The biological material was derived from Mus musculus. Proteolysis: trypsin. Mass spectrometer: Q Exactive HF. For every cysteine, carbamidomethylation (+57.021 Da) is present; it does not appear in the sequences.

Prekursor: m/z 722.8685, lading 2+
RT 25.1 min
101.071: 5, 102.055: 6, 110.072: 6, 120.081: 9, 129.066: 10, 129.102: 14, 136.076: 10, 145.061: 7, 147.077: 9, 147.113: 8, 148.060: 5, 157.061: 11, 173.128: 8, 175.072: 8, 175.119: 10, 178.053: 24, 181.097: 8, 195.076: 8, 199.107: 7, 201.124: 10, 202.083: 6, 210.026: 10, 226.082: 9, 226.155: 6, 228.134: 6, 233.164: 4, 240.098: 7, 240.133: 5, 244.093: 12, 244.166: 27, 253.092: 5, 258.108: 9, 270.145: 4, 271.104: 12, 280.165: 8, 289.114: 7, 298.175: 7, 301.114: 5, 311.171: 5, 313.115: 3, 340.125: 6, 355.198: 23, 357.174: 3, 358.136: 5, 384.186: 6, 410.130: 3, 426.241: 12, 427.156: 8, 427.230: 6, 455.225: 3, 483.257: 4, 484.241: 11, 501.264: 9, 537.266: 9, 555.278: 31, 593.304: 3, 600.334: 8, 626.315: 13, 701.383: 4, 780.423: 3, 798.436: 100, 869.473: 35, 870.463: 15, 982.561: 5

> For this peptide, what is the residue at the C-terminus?
Lysine, symbol K.

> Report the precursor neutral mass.
1443.722 Da, the result of (m/z minus 1.00728) times 2.

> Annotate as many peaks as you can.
{"y1": 147.113, "y2": 244.166, "y4": 501.264, "y5": 600.334, "y6": 701.383, "y7": 798.436, "y8": 869.473, "y9": 982.561, "b2": 175.072, "y1-H2O": 129.102, "y2-H2O": 226.155, "y3-H2O": 355.198, "y4-H2O": 483.257, "y4-NH3": 484.241, "y7-H2O": 780.423, "b2-H2O": 157.061, "b3-H2O": 244.093, "b4-H2O": 301.114, "b5-H2O": 358.136, "a2": 147.077, "internal SG": 145.061, "internal SL-CO": 173.128, "internal PT-H2O": 181.097, "internal PT": 199.107, "internal SL": 201.124, "internal SGG": 202.083, "internal VQ": 228.134, "internal QE-H2O": 240.098, "internal QE": 258.108, "internal APT": 270.145, "internal PTV-H2O": 280.165, "internal SSGG": 289.114, "internal PTV": 298.175, "internal VQE": 357.174, "internal PTVQE": 555.278, "immonium Q": 101.071, "immonium E": 102.055}

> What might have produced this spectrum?
SSSGGSLAPTVQEPK
Estimated probability: 99%
Next best: none found

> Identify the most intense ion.
The signal at m/z 798.436 corresponds to y7, namely the last 7 residues (PTVQEPK), charge 1+.

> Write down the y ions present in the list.
y1, y2, y4, y5, y6, y7, y8 and y9.

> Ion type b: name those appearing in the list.
b2.

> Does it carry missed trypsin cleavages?
None present.